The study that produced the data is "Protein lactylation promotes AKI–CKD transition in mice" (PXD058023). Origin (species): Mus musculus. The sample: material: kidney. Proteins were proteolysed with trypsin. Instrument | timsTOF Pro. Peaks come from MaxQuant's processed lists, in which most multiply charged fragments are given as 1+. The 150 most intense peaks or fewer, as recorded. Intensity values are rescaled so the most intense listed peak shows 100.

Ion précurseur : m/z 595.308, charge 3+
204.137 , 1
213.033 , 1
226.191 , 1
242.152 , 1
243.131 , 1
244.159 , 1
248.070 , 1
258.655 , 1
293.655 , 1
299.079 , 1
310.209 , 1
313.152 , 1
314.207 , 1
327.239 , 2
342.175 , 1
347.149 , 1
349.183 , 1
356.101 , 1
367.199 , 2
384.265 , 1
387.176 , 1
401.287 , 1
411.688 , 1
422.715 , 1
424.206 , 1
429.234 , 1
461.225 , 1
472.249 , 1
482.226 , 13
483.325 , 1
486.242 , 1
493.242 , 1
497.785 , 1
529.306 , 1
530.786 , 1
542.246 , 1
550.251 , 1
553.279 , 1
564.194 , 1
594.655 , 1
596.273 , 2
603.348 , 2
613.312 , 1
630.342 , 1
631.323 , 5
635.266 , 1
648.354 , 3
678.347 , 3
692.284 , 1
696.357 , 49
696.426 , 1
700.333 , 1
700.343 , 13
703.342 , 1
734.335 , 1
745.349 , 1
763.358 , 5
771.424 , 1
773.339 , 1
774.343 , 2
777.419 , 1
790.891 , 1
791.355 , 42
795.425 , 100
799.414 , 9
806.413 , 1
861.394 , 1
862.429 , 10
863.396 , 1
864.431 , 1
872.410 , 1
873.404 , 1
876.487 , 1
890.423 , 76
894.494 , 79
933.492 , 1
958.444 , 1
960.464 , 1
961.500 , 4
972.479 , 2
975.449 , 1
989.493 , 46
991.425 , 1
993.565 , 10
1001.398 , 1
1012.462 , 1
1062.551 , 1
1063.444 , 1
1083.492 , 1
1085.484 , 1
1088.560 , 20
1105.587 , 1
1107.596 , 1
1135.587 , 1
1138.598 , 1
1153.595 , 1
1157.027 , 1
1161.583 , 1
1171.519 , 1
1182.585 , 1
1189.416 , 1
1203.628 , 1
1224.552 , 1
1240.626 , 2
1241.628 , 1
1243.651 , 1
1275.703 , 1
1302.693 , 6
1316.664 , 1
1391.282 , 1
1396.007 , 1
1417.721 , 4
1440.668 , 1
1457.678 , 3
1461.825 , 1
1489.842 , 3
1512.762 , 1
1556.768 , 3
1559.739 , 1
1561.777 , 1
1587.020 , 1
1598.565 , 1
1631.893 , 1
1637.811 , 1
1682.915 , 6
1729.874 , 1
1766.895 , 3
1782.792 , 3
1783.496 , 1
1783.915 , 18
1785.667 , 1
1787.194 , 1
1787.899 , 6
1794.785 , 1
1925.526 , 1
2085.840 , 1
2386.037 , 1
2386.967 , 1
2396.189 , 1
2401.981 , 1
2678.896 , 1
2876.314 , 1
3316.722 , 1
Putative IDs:
- KVVGC[Carbamidomethyl]SC[Carbamidomethyl]VVVK[hydroxyisobutyryl]DYGK - probable
Elemental formula: C77H130N20O24S2 | Matched intensity: 83% | Backbone bonds with an ion: 12 of 14 | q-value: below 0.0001 | Protein match: Small ribosomal subunit protein eS12 (Rps12, P63323) | Residues: 102-116 | Organism: Mus musculus | Observed mass: 1782.902 Da | Order not shown by the fragments: K1-V3
Assignments:
204.137: y2
248.070: internal C[Carbamidomethyl]S
310.209: b3-NH3
314.207: internal VK[hydroxyisobutyryl]
327.239: b3
367.199: y3
384.265: b4
387.176: b7-H2O^2
429.234: internal VK[hydroxyisobutyryl]D
482.226: y4
486.242: b9-H2O^2
550.251: internal K[hydroxyisobutyryl]DYG
613.312: b6-H2O
631.323: b6
678.347: y5-H2O
696.357: y5
763.358: a7
773.339: b7-H2O
777.419: y6-H2O
790.891: b13^2
791.355: b7
795.425: y6
862.429: a8
872.410: b8-H2O
876.487: y7-H2O
890.423: b8
894.494: y7
961.500: a9
989.493: b9
993.565: y8
1088.560: b10
1135.587: y9-H2O
1153.595: y9
1240.626: y10
1241.628: y10+i
1302.693: b11
1417.721: b12
1457.678: y12
1637.811: b14
1783.915: parent